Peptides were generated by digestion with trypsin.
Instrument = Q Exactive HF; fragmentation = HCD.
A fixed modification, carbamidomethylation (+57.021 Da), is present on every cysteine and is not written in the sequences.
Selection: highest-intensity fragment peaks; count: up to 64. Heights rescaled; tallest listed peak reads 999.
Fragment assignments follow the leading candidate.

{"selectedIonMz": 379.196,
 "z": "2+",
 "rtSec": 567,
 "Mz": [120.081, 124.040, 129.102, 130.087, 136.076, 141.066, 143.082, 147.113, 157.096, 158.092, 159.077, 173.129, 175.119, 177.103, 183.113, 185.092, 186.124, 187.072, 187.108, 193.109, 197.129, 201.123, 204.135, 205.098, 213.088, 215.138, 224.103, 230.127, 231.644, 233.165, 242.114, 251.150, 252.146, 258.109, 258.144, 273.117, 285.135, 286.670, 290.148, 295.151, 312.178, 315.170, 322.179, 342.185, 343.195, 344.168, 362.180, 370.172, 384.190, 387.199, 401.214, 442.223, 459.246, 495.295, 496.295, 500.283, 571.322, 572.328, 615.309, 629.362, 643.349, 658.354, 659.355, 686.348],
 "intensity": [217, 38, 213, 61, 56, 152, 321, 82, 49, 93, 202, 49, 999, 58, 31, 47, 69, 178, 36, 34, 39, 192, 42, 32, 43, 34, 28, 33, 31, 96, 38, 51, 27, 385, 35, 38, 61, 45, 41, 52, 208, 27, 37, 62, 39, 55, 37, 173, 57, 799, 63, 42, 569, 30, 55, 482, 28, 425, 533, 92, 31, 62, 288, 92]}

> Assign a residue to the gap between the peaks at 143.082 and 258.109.
For a gap of 115.027, the match is aspartate (D), with residue mass 115.027.

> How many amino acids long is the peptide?
7 residues.

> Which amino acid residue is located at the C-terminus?
R, arginine.

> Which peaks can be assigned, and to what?
175.119 = y1 +R, 290.148 = y2 +D, 387.199 = y3 +P, 500.283 = y4 +L, 615.309 = y5 +D, 686.348 = y6 +A, 143.082 = b2 +AA, 258.109 = b3 +D, 158.092 = y1-NH3, 273.117 = y2-NH3, 370.172 = y3-NH3, 159.077 = AD-CO internal, 185.092 = PD-CO internal, 187.072 = AD internal, 213.088 = PD internal

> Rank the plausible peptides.
AADLPDR
Estimated confidence: secure
Runners-up: nothing close

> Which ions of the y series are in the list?
y1, y2, y3, y4, y5 and y6.

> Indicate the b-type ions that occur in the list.
b2 and b3.

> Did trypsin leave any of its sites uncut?
Zero.

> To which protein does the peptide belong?
Sodium- and chloride-dependent GABA transporter 1 (SLC6A1, P30531), residues 38 to 44.